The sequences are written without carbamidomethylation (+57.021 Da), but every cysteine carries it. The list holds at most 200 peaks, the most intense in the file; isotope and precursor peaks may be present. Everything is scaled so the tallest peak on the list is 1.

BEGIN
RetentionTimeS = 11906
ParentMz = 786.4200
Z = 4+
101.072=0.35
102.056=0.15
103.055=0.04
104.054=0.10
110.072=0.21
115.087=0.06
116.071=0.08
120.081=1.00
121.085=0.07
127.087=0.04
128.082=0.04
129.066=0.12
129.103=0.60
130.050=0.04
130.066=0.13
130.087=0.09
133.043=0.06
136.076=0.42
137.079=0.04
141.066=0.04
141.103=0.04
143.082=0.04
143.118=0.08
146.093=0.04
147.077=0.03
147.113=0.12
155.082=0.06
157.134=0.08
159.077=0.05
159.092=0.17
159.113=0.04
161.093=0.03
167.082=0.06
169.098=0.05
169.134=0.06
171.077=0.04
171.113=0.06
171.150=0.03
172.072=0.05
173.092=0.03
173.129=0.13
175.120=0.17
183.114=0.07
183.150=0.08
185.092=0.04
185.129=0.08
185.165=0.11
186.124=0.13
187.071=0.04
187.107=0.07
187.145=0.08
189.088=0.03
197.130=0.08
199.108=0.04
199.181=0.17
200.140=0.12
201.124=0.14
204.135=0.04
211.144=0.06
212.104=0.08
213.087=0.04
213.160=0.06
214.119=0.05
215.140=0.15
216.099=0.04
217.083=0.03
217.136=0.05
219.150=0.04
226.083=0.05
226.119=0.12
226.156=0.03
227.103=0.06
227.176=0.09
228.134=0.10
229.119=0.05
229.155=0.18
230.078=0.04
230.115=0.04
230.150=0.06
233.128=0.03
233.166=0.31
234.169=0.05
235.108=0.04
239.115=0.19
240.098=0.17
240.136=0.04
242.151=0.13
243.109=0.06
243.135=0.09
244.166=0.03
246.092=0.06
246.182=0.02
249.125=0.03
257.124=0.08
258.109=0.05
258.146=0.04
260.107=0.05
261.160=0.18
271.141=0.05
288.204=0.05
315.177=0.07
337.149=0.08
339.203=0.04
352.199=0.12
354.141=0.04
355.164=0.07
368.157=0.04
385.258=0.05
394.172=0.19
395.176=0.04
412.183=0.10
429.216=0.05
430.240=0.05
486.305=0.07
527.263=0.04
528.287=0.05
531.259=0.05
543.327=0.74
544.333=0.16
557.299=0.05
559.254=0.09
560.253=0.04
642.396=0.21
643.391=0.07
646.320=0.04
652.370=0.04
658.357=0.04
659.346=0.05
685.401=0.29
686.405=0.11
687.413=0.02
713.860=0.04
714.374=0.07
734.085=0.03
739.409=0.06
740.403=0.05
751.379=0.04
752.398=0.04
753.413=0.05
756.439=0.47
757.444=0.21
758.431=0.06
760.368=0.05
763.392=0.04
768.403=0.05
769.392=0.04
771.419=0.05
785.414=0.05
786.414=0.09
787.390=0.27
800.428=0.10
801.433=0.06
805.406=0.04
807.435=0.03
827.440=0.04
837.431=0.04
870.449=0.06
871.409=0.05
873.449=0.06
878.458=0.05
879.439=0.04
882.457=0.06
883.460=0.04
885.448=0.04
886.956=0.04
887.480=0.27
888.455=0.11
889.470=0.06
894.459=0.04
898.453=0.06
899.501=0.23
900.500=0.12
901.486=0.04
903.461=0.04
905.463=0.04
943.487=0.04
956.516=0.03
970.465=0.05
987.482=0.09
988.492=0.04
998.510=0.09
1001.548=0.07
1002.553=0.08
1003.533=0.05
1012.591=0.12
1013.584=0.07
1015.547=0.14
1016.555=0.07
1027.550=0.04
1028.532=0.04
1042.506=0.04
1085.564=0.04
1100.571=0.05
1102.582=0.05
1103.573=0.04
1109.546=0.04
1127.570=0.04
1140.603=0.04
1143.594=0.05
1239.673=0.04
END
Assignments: 101.072 is imm. Q | 102.056 is imm. E | 104.054 is imm. M | 120.081 is imm. F | 121.085 is imm. F isotope | 159.092 is imm. W | 211.144 is y(2)-H2O | 229.155 is y(2) | 233.166 is a(2) | 234.169 is a(2) isotope | 240.136 is internal VGT-H2O | 258.146 is internal VGT | 261.160 is b(2) | 271.141 is internal NVG | 315.177 is internal GTR | 385.258 is y(3) | 429.216 is internal WEL | 486.305 is y(4) | 543.327 is y(5) | 544.333 is y(5) isotope | 642.396 is y(6) | 646.320 is b(5) | 739.409 is y(7)-NH3 | 756.439 is y(7) | 757.444 is y(7) isotope | 760.368 is b(6) | 870.449 is y(8)-NH3 | 886.956 is b(14)++ | 887.480 is y(8) | 970.465 is b(8)-NH3 | 998.510 is y(9)-NH3 | 1015.547 is y(9) | 1016.555 is y(9) isotope | 1100.571 is b(9) | 1143.594 is y(10)
Rank 1: FLEQQNQVLQTKWELLQQMNVGTRPI as its M+1 isotope
Match confidence: 0.90
Bonds covered: 14 of 25; Species: Homo sapiens; Residues whose order the peaks leave open: F1-L2, E3-Q5, Q7-L9, Q10-E14, P25-I26

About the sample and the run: Organism(s): Homo sapiens. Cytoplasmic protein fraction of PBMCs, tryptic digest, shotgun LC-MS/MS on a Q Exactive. Conditions of this sample: material: peripheral blood mononuclear cells; treatment: inflammatory stimulation plus dexamethasone; extract: cytoplasmic proteins. The technique used to fragment the peptides was HCD.